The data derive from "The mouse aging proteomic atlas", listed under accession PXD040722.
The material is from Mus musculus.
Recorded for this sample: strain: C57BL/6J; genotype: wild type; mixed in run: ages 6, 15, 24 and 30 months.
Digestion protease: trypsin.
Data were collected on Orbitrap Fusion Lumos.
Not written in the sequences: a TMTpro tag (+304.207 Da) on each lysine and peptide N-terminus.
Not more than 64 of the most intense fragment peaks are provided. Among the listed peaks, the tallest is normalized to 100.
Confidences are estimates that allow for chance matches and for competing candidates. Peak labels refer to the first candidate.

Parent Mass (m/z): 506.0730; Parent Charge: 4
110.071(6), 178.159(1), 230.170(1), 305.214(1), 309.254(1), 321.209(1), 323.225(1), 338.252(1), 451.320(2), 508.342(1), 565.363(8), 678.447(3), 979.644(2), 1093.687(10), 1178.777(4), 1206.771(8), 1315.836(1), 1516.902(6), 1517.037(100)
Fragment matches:
y1	451.32
y2	508.34
y3	565.36
y4	678.45
b3	979.64
b4	1093.69
b5	1206.77
a5	1178.78
immonium H	110.07
tag ion	305.21
Matches:
1. KIENIHIGGK | very strong, 99%
Chemical formula: C73[13C]21H160N18[15N]6O23 | Monoisotopic mass: 2020.2615 Da | Mass error: +0.7 ppm | Intensity explained: 29% | Protein match: AP-3 complex subunit beta-1 (Ap3b1, Q9Z1T1) | Position in protein: 924-933 | Observed mass: 2020.263 Da